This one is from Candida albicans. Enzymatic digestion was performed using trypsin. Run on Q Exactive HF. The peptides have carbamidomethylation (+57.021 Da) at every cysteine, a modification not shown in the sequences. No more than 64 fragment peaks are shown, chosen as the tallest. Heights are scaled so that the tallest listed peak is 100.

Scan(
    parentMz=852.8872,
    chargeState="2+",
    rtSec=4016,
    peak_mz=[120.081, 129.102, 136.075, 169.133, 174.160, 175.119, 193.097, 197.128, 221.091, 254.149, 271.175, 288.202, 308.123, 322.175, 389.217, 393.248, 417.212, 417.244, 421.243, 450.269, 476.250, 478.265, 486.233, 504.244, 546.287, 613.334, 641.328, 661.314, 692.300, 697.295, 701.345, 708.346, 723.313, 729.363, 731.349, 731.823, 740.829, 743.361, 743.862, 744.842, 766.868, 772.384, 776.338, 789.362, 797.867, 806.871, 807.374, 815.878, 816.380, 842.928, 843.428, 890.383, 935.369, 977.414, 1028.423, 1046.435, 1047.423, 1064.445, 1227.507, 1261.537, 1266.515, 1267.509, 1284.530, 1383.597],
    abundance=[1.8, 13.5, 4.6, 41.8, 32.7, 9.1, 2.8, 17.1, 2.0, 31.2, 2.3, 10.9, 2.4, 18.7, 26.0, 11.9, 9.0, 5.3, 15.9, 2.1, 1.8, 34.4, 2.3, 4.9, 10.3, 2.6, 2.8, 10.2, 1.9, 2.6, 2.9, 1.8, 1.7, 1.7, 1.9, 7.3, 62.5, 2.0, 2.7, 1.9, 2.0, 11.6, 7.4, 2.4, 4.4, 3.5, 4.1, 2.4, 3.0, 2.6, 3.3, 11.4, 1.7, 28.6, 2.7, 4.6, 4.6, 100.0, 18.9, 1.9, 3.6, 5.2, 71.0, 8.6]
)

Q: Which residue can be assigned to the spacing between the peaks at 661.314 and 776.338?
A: Spacing 115.024 -> aspartate (D), residue mass 115.027.

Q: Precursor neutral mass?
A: It comes to 1703.760 Da, via (m/z − 1.00728) × 2.

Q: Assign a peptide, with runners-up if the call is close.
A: [Gln->pyro-Glu]-QIPVGYSSNDDEEIR
Confidence: 0.99
Other possibilities: none

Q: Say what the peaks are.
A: {"136.075": "Y immonium", "175.119": "y1", "193.097": "int. GY-CO", "197.128": "a2", "221.091": "int. GY", "254.149": "int. PVG", "271.175": "y2-NH3", "288.202": "y2", "308.123": "int. GYS", "322.175": "b3", "393.248": "a4", "417.212": "int. PVGY", "417.244": "y3", "421.243": "b4", "450.269": "a5", "478.265": "b5", "504.244": "int. PVGYS", "546.287": "y4", "613.334": "a6", "641.328": "b6", "661.314": "y5", "692.300": "y12 2+", "731.823": "y13-H2O 2+", "740.829": "y13 2+", "776.338": "y6", "890.383": "y7", "977.414": "y8", "1046.435": "y9-H2O", "1047.423": "y9-NH3", "1064.445": "y9", "1227.507": "y10", "1266.515": "y11-H2O", "1267.509": "y11-NH3", "1284.530": "y11", "1383.597": "y12"}

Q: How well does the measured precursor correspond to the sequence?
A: By calculation the m/z is 852.8892, which means an error of -2.4 ppm.

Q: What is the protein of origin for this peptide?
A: pH-responsive protein 1 (PHR1, P43076), residues 201 to 215.

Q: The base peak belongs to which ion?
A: m/z 1064.445 corresponds to y9, i.e. the last 9 residues (SSNDDEEIR), charge 1+.